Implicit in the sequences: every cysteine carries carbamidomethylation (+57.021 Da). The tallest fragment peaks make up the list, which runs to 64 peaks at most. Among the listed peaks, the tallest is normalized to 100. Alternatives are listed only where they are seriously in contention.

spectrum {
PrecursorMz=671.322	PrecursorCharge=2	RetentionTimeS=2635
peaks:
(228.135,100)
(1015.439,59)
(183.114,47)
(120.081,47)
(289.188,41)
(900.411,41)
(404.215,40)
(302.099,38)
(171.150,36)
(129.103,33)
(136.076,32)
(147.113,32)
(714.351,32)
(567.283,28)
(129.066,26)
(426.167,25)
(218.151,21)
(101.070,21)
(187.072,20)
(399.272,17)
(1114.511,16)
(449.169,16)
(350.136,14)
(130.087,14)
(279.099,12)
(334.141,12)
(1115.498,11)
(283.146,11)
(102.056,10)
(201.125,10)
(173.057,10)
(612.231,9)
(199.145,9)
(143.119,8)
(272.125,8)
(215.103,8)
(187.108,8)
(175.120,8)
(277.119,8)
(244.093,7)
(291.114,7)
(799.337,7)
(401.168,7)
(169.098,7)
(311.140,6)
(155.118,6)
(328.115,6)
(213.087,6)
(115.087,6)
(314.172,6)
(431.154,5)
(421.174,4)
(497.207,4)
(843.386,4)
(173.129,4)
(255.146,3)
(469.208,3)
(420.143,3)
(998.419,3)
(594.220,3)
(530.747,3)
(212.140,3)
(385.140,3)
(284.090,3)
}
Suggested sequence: GAVVDGEFYDAAK
Conf.: 99%
Modified residues: none | Share of listed intensity explained: 83% | Bond coverage: 11 of 12 | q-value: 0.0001
Fragment ions:
| m/z | ion |
|---|---|
| 101.07 | a2 |
| 102.06 | imm E |
| 120.08 | imm F |
| 129.07 | b2 |
| 129.10 | y1-H2O |
| 130.09 | y1-NH3 |
| 136.08 | imm Y |
| 147.11 | y1 |
| 171.15 | int VV-CO |
| 173.06 | int DG |
| 187.07 | int GE |
| 187.11 | int VD-CO |
| 199.15 | int VV |
| 201.13 | y2-NH3 |
| 215.10 | int VD |
| 218.15 | y2 |
| 228.14 | b3 |
| 272.13 | int VDG |
| 277.12 | int EF |
| 279.10 | int YD |
| 283.15 | int FY-CO |
| 284.09 | int DGE-H2O |
| 289.19 | y3 |
| 302.10 | int DGE |
| 311.14 | int FY |
| 314.17 | int VVD |
| 334.14 | int GEF |
| 350.14 | int YDA |
| 401.17 | int VDGE |
| 404.22 | y4 |
| 421.17 | int YDAA |
| 426.17 | int FYD |
| 449.17 | int DGEF |
| 497.21 | int GEFY |
| 567.28 | y5 |
| 714.35 | y6 |
| 843.39 | y7 |
| 900.41 | y8 |
| 998.42 | y9-NH3 |
| 1015.44 | y9 |
| 1114.51 | y10 |

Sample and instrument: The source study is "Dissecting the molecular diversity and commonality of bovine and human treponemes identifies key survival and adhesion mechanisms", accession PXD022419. Sample conditions: organism: Treponema sp. T19; material: cell pellet. Protein cleavage by trypsin. For these measurements the instrument was Q Exactive.